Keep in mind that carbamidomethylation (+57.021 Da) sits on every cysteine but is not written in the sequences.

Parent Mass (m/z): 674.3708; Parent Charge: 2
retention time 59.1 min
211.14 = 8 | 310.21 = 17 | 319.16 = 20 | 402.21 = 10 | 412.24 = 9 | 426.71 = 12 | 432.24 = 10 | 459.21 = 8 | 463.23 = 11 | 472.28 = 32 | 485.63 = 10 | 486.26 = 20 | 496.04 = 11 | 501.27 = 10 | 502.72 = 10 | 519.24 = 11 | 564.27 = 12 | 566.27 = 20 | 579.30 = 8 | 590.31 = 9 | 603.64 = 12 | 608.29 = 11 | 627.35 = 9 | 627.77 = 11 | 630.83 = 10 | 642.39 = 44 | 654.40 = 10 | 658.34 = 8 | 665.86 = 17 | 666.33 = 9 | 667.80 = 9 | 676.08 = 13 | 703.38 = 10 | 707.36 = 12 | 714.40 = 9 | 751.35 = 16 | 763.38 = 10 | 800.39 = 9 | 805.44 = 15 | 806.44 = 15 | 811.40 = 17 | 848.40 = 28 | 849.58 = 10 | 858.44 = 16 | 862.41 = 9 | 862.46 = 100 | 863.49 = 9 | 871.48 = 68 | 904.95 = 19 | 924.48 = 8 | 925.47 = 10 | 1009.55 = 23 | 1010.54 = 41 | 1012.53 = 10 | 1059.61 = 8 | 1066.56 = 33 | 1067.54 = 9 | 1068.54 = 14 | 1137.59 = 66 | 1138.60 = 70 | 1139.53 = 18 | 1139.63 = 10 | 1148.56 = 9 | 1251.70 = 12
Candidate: PLAGFGYGLPISR
Confidence: 99%
Precursor error: -5.7 ppm; Matched intensity: 40%; Bonds covered: 8 of 12; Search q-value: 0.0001; Stretches of unproven order: P1-L2, P10-R13
Explained peaks: y4 at 472.28 | y6 at 642.39 | y7 at 805.44 | y8 at 862.46 | y9 at 1009.55 | y10 at 1066.56 | y11 at 1137.59 | b2 at 211.14 | b5 at 486.26 | b8 at 763.38 | b9-H2O at 858.44 | parent-NH3++ at 665.86 | y11 M+1 at 1138.60

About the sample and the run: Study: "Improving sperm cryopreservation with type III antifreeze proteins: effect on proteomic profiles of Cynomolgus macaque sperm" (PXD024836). Experimental condition: organism: Macaca fascicularis; material: sperm. Digest: trypsin. Which instrument? timsTOF Pro.